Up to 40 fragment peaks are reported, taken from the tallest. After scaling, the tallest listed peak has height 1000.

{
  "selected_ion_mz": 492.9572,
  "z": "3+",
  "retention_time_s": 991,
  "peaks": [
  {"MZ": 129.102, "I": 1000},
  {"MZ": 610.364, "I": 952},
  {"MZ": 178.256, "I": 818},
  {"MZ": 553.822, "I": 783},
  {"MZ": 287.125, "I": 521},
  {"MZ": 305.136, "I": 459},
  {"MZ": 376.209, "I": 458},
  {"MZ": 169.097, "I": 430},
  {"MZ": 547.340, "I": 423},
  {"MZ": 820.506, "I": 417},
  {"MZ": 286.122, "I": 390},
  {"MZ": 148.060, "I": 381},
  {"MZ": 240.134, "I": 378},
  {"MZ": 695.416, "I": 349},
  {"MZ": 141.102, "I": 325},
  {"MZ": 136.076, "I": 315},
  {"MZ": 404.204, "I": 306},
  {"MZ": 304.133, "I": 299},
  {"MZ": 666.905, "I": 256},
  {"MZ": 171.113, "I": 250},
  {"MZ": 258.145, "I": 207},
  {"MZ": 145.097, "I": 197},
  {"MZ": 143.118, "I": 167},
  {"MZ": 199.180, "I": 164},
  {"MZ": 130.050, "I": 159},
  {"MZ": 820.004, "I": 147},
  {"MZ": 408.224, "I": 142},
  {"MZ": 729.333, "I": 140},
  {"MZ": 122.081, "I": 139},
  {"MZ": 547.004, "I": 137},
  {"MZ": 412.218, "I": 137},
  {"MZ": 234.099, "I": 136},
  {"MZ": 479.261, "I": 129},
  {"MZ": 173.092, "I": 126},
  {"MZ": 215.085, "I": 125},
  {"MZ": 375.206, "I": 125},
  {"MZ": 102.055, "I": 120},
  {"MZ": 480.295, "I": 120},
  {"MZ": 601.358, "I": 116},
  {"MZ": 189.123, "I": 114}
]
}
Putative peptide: SGLISTKKRKMVE
Chance of being right: 0.90
Other contenders: nothing close
PTMs: none
Molecular formula: C63H117N19O19S
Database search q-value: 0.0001
Protein match: p21-activated protein kinase-interacting protein 1 (PAK1IP1, Q9NWT1)
Residues: 365-377
Species: Homo sapiens
Observed mass: 1475.850 Da
Fragment ions: 102.055 (Imm-E), 130.050 (y(1)-H2O+), 148.060 (y(1)+), 240.134 (b(3)-H2O+), 258.145 (b(3)+), 553.822 (y(9)++), 601.358 (y(10)-H2O++), 610.364 (y(10)++), 666.905 (y(11)++), 695.416 (y(12)++)

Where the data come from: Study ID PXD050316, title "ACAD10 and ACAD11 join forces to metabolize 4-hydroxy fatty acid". Source species: Homo sapiens. Sample conditions: material: cell lysate affinity pull-down; extract: anti-HA pull-down. Proteolytic enzyme: Glu-C. Which instrument and fragmentation? Orbitrap Fusion Lumos and HCD.